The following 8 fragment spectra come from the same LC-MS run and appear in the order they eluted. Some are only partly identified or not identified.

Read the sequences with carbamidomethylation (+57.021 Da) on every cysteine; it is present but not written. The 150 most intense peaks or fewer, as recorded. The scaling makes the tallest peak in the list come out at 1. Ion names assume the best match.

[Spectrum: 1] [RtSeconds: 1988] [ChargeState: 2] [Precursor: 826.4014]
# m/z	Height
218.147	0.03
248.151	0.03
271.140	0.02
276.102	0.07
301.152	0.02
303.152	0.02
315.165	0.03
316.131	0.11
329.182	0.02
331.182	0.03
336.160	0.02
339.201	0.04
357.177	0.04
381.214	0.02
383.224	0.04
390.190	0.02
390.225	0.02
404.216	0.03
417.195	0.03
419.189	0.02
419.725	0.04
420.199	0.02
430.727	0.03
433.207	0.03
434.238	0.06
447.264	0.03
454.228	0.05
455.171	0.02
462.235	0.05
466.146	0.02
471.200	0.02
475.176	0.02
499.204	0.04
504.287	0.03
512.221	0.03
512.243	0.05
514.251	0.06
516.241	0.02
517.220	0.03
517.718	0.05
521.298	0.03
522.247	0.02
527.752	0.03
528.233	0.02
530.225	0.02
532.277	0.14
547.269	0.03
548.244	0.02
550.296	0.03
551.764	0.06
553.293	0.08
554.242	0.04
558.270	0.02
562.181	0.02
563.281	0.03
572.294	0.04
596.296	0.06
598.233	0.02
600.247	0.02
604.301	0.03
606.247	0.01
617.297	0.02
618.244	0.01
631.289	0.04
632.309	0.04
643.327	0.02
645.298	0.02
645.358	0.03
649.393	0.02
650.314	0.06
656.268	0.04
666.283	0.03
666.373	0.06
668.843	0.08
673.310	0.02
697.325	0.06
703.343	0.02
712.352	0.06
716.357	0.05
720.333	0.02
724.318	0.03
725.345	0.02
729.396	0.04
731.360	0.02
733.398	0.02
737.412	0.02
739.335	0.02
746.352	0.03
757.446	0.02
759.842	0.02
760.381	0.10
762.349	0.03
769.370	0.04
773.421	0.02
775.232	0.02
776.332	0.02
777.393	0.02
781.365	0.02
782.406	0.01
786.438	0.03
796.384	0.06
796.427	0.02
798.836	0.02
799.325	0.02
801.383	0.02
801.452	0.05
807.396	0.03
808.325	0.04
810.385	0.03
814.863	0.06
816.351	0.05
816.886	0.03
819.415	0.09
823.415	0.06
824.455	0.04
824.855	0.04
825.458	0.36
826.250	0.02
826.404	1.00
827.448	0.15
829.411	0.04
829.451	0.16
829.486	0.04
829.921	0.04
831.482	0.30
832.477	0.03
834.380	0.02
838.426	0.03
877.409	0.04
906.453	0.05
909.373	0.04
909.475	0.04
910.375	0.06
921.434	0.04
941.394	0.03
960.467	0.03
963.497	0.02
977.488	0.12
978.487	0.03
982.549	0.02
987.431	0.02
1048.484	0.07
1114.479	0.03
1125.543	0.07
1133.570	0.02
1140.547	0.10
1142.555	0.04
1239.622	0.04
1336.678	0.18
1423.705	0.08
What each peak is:
- 218.147: y2
- 645.358: y6
- 819.415: y8
- 906.453: y9
- 977.488: y10
- 1140.547: y11
- 1239.622: y12
- 1336.678: y13
- 668.843: y13++
- 1423.705: y14
- 712.352: y14++
- 316.131: b3
- 512.243: b5
- 746.352: b7
- 329.182: y3-H2O
- 960.467: y10-NH3
- 703.343: y14-H2O++
- 826.404: precursor++
- 381.214: int PSPV
- 978.487: y10 M+1
Likeliest peptide: MPSPVYASSSNALEAK (99%)
Intensity explained: 29%

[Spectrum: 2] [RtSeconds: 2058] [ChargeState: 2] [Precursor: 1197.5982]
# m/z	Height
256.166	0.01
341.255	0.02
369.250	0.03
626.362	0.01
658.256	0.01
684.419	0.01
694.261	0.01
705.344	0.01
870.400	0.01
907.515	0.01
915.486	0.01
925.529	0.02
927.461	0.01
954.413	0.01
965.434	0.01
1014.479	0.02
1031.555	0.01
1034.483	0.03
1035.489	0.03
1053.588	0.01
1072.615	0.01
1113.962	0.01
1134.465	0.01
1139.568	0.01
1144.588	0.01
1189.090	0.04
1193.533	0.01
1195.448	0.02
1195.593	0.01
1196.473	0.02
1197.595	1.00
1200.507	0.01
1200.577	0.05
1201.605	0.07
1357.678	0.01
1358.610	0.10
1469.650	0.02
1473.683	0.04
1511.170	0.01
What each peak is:
- 870.400: y9
- 1469.650: y14
- 256.166: b3
- 369.250: b4
- 925.529: b10
- 1053.588: b11
- 907.515: b10-H2O
- 341.255: a4
- 1189.090: precursor-NH3++
- 1197.595: precursor++
Likeliest peptide: LAAIPVSSSVQTNQQSSSGFNSGK (60%); something unlisted (40%)

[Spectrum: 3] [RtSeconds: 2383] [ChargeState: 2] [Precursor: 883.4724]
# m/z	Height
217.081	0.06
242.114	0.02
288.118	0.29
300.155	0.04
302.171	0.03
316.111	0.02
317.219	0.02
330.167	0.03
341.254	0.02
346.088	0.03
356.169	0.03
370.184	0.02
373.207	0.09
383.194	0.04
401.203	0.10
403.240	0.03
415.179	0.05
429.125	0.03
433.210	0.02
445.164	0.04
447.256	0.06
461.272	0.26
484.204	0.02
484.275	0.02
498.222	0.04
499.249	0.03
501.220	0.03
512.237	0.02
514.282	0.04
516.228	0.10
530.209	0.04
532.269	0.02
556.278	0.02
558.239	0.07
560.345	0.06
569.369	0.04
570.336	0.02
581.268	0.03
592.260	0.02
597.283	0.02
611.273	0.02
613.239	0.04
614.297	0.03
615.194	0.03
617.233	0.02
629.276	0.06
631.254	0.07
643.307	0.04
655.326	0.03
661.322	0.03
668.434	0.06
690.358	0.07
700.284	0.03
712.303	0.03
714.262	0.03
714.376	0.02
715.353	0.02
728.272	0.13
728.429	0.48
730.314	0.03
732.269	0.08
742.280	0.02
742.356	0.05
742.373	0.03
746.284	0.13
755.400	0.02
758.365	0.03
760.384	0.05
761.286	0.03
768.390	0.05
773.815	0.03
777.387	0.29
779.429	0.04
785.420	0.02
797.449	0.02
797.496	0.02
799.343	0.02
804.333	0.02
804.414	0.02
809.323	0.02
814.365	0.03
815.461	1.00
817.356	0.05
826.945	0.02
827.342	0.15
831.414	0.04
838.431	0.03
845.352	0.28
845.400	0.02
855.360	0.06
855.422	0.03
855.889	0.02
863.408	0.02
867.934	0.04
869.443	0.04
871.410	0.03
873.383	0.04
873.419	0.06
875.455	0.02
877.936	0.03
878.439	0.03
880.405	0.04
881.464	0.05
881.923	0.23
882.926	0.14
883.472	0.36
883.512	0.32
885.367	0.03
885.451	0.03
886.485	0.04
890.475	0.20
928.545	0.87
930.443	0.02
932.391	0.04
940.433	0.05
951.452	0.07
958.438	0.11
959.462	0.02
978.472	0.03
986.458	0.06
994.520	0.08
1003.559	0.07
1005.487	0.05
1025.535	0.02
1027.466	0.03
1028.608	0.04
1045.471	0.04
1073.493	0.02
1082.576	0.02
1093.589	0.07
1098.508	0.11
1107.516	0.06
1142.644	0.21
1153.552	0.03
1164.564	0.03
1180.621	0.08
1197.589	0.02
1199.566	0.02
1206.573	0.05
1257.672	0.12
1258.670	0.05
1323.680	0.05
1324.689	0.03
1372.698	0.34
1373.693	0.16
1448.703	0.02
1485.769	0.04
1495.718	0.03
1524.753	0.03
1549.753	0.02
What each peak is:
- 581.268: y5
- 951.452: y9
- 1098.508: y10
- 1197.589: y11
- 1524.753: y14
- 826.945: y15++
- 341.254: b3
- 569.369: b5
- 668.434: b6
- 797.496: b7-H2O
- 883.472: precursor++
Likeliest peptide: LKVEVVFPVSSDSMTK (90%)
Intensity explained: 7%

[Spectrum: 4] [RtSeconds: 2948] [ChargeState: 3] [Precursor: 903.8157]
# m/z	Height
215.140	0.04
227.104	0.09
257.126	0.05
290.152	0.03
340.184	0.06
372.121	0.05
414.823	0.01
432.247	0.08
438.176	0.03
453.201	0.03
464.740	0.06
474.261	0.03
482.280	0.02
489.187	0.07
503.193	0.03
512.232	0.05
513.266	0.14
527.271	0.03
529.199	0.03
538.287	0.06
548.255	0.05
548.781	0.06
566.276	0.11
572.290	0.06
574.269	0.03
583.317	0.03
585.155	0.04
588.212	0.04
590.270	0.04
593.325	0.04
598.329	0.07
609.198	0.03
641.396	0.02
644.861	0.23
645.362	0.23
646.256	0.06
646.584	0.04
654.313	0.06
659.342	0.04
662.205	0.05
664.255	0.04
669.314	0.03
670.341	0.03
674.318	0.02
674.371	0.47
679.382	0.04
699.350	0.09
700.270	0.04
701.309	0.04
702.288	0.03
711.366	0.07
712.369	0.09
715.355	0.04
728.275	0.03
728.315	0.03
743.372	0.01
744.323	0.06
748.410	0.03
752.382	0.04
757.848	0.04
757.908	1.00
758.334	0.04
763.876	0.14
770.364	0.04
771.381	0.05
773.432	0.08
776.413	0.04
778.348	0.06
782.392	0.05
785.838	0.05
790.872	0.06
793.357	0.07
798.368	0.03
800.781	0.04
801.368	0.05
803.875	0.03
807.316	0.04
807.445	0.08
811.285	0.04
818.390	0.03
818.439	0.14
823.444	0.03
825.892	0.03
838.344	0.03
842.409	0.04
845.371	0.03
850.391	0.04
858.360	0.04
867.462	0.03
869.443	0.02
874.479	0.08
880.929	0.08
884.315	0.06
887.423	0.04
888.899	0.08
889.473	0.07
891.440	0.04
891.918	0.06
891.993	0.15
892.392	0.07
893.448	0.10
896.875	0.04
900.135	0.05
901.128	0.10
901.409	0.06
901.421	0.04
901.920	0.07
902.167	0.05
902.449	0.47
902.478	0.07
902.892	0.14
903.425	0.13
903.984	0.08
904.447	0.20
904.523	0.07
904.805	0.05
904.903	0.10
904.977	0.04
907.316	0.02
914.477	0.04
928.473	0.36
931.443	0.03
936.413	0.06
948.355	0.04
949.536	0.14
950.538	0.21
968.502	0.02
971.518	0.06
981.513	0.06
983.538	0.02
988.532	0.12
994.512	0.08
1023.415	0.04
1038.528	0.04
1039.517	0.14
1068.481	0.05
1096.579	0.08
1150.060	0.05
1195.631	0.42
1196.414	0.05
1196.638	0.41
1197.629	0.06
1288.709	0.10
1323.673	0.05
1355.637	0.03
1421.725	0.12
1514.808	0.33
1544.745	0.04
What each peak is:
- 949.536: y9
- 1288.709: y12
- 644.861: y12++
- 1514.808: y14
- 757.908: y14++
- 807.445: y15++
- 928.473: b8
- 464.740: b8++
- 513.266: b9++
- 548.781: b10++
- 1195.631: b11
- 1421.725: b13
- 711.366: b13++
- 340.184: int PEI
- 645.362: y12++ M+1
- 1196.638: b11 M+1
Likeliest peptide: RIETVDDVPAVPEPEIPGTSILSFK (90%)
Intensity explained: 32%

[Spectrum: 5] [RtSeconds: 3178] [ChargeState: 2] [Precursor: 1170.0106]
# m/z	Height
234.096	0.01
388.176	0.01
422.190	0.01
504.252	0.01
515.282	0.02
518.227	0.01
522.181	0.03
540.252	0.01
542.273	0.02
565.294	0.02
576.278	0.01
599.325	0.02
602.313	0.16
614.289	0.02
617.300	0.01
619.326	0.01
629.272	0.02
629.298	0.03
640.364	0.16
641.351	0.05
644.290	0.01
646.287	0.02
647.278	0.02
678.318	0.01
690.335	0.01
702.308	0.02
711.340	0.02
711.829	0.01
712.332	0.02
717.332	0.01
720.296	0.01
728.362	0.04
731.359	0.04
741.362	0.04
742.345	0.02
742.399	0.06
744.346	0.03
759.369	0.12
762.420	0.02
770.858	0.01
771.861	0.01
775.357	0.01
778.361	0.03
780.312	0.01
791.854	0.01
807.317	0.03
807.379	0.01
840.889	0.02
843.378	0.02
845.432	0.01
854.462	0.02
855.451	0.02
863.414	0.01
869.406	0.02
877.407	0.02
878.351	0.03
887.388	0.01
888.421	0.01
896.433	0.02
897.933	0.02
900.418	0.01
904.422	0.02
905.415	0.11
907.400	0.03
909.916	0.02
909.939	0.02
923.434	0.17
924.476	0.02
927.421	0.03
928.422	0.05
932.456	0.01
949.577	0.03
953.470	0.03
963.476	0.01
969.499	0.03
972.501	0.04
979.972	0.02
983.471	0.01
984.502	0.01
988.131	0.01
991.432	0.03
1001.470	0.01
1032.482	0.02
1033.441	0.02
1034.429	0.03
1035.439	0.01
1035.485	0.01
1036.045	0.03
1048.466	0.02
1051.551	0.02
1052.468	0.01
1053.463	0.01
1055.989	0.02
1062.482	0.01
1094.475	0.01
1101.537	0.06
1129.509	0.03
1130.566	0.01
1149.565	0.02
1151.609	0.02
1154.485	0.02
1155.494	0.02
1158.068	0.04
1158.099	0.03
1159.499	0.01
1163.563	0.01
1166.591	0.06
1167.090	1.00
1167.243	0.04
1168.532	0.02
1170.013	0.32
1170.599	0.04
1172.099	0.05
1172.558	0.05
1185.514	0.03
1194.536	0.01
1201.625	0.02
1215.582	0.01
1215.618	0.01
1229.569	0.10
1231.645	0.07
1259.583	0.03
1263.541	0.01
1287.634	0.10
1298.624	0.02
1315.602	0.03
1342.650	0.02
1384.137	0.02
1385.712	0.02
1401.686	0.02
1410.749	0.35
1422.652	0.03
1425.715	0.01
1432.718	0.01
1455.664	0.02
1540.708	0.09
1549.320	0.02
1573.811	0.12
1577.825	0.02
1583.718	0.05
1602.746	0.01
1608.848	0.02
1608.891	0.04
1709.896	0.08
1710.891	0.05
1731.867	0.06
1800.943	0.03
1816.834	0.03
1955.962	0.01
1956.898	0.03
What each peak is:
- 1185.514: y9
- 1048.466: y17++
- 522.181: b4
- 807.317: b7
- 878.351: b8
- 991.432: b9
- 1154.485: b10
- 900.418: y15-H2O++
- 1170.013: precursor++
- 1155.494: b10 M+1
Likeliest peptide: DQYDPTSALYQYDYWGEPK (90%)
Intensity explained: 9%

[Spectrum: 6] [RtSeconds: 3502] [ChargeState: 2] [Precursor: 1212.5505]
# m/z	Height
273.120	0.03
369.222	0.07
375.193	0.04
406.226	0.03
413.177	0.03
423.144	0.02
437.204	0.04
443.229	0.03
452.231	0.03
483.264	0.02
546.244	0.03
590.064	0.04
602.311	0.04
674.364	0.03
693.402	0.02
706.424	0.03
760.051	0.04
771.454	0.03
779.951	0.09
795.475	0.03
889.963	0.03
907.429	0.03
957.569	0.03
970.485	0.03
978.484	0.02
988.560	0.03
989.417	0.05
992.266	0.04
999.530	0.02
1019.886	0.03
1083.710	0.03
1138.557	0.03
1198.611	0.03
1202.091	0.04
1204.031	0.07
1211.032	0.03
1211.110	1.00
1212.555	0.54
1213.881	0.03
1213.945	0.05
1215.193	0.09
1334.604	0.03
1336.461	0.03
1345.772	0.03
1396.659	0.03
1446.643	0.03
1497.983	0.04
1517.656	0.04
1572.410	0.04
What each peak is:
- 369.222: y3
- 483.264: y5
- 1446.643: y15
- 1517.656: y16
- 907.429: b8
- 978.484: b9
- 1396.659: b13
- 546.244: b5-H2O
- 1204.031: precursor-NH3++
- 1212.555: precursor++
Likeliest peptide: SLTDFLTEAGDFVNSDGGDGGPPR (60%); something unlisted (40%)

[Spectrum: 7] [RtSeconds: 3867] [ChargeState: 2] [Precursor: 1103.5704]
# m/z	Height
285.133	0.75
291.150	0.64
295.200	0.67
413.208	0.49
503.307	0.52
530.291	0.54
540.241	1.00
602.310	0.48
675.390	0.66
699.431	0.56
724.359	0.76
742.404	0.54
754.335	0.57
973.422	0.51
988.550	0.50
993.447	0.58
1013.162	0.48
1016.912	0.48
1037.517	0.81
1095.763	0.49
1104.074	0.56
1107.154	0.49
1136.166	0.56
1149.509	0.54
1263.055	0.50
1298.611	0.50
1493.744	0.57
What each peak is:
- 540.241: y4
- 724.359: y6
- 1037.517: y9
- 742.404: b8
Likeliest peptide: ASAAQSLIDVVNEIAAISDYR (60%); something unlisted (40%)

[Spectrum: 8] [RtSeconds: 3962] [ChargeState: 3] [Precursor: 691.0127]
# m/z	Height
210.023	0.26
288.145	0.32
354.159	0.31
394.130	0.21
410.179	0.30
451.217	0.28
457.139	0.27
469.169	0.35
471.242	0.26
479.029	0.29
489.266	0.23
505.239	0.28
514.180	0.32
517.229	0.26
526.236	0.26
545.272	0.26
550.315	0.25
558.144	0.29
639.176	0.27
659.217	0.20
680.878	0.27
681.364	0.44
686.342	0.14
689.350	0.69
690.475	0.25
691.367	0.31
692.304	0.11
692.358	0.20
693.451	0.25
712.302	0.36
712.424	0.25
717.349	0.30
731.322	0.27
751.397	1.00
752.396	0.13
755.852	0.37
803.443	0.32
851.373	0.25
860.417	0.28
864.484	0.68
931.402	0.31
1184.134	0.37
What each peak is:
- 751.397: y7
- 864.484: y8
- 731.322: b8
- 931.402: b10
- 752.396: y7 M+1
Likeliest peptide: TGGDDVSVAEYLIATFVGEK (60%); something unlisted (40%)

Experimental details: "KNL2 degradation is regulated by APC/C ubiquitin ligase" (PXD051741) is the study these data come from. Biological source: Arabidopsis thaliana. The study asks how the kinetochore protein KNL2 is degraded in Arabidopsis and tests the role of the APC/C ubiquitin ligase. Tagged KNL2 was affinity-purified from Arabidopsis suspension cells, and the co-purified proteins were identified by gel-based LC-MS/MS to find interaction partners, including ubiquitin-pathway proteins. Experimental condition: extract: IgG bead affinity purification, in-gel tryptic digest. Peptides were produced with trypsin as the protease. The spectra were recorded on maXis.